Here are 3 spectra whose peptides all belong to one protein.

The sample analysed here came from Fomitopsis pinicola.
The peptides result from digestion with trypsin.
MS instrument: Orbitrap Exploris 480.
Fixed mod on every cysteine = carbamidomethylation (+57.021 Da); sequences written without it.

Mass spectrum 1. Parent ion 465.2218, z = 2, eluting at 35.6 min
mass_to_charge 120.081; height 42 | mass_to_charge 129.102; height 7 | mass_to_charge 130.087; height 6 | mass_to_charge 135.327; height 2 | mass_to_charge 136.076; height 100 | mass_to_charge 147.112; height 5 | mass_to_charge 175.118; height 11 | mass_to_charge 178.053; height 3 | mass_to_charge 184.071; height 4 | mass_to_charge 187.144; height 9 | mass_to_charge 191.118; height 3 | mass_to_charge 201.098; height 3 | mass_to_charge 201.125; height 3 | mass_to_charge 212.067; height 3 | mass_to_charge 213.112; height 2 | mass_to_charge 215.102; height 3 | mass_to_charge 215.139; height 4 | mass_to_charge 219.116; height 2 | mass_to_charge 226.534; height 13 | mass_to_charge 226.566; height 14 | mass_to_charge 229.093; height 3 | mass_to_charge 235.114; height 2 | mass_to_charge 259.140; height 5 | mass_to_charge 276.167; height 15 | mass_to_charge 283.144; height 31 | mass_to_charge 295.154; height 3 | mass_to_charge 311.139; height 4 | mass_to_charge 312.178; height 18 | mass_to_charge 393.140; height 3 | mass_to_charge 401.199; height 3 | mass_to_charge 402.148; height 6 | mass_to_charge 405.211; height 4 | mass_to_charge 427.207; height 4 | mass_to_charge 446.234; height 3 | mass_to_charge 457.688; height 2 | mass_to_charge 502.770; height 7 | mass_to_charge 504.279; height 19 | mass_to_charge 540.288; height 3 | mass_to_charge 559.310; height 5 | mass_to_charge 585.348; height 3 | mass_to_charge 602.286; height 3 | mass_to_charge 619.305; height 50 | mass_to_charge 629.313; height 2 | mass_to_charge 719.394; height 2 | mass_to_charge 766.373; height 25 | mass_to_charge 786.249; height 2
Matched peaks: 175.12 y1; 276.17 y2; 405.21 y3; 504.28 y4; 619.31 y5; 766.37 y6; 311.14 b2; 259.14 y2-NH3; 283.14 a2; 215.10 int. DV; 120.08 imm(F); 136.08 imm(Y)
Candidate sequences:
1) YFDVETR - 99%

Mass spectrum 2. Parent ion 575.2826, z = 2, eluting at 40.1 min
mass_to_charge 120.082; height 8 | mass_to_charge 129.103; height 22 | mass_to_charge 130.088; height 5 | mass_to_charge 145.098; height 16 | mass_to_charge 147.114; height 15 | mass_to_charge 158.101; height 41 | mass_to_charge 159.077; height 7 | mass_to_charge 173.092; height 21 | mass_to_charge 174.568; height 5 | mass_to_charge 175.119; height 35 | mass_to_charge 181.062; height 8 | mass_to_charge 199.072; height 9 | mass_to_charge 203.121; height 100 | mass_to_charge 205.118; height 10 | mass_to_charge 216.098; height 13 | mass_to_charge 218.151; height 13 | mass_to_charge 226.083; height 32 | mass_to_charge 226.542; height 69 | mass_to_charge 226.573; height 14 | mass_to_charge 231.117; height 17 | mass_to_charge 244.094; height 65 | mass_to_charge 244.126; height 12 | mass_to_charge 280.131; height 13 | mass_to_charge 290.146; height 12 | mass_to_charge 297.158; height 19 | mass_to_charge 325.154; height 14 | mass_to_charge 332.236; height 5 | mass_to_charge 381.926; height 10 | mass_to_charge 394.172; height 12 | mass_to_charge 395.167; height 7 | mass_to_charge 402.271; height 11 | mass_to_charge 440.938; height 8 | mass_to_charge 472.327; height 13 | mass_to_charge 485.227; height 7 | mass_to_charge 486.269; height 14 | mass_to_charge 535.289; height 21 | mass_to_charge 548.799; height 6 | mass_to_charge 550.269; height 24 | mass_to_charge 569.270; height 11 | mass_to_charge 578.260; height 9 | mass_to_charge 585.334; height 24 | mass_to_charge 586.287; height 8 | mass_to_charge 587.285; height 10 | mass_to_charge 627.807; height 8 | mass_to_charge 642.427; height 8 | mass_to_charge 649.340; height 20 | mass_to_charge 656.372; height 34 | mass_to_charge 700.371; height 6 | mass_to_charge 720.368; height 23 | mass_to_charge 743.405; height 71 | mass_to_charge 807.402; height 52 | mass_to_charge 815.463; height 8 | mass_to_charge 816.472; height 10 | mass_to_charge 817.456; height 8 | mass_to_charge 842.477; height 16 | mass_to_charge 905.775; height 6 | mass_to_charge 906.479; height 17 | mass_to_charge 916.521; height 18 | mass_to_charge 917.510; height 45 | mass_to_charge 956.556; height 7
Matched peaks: 175.12 y1; 290.15 y2; 550.27 y4; 649.34 y5; 720.37 y6; 807.40 y7; 906.48 y8; 244.09 b2; 486.27 y4-CH4SO; 585.33 y5-CH4SO; 656.37 y6-CH4SO; 743.41 y7-CH4SO; 842.48 y8-CH4SO; 226.08 b2-H2O; 325.15 b3-H2O; 216.10 a2
Candidate sequences:
1) ENVSAVM(ox)IDR - 99%

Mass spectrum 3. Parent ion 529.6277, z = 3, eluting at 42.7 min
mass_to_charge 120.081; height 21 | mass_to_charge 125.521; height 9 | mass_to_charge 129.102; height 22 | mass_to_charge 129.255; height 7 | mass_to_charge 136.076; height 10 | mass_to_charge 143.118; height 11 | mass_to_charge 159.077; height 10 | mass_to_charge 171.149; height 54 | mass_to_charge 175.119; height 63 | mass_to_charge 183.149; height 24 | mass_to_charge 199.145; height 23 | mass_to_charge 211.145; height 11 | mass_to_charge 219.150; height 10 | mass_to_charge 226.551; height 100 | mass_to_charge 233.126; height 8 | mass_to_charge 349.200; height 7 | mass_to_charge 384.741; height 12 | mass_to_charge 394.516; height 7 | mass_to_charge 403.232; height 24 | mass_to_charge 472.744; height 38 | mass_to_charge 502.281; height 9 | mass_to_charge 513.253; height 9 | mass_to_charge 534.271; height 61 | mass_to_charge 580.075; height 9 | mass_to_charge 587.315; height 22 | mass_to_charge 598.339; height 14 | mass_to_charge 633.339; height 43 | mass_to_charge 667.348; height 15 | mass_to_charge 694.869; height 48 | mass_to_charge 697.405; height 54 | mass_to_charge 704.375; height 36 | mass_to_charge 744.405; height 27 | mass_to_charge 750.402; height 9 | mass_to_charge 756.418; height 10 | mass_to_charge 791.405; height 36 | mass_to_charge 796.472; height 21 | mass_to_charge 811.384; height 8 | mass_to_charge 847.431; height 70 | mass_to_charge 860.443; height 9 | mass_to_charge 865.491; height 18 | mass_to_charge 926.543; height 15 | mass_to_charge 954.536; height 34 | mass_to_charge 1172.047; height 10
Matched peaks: 175.12 y1; 403.23 y3; 534.27 y4; 633.34 y5; 704.38 y6; 791.41 y7; 694.87 y12^2; 744.41 y13^2; 199.15 b2; 697.41 b6; 349.20 b6^2; 796.47 b7; 954.54 b9; 219.15 b4-NH3^2; 865.49 b8-H2O; 171.15 a2; 926.54 a9; 159.08 int. SA
Candidate sequences:
1) VVVRENVSAVMIDR - 99%

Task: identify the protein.
Glutamate decarboxylase (FOMPIDRAFT_1056929, S8ESI2, Fomitopsis schrenkii).

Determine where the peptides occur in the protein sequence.
YFDVETR (192-198), VVVRENVSAVMIDR (468-481), ENVSAVMIDR (472-481).

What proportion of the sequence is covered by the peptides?
Together they cover 21 out of 535 residues (4%).